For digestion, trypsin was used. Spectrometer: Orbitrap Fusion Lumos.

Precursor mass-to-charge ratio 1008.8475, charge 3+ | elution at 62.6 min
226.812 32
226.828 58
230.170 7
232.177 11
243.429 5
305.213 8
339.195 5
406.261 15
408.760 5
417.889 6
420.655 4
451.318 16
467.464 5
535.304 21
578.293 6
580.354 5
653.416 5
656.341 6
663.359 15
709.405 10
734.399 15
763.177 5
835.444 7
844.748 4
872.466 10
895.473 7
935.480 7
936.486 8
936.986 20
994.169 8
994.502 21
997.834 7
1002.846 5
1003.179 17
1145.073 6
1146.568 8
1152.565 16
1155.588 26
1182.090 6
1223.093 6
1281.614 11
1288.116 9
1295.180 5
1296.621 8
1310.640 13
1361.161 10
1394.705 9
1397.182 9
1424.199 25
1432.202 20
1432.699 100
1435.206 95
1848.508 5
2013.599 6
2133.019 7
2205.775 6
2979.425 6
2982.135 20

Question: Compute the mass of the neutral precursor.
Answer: Mass (neutral) 3023.521 Da, computed as (m/z − 1.00728) × 3.

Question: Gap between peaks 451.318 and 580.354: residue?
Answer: The residue mass of glutamate (E) is 129.043, which matches the gap of 129.036.

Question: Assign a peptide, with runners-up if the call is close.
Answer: (tmtpro)-TEQATTTDELAFTRPYGEQ(deam)EK(tmtpro) - 99%

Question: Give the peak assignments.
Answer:
- 451.318: y1
- 580.354: y2
- 709.405: y3
- 895.473: y5
- 1155.588: y7
- 578.293: y7(2+)
- 656.341: y8(2+)
- 872.466: y12(2+)
- 936.986: y13(2+)
- 994.502: y14(2+)
- 406.261: b1
- 535.304: b2
- 663.359: b3
- 734.399: b4
- 835.444: b5
- 936.486: b6
- 1152.565: b8
- 1281.614: b9
- 1394.705: b10
- 935.480: b14(2+)
- 1223.093: b19(2+)
- 1002.846: precursor-H2O(3+)
- 1003.179: precursor-NH3(3+)
- 305.213: intact tag

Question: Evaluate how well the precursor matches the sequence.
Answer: The error is -0.5 ppm, given a calculated m/z of 1008.8480.

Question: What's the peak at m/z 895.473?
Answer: That's y5 at m/z 895.473, in other words the last 5 residues (GEQEK), charge 1+.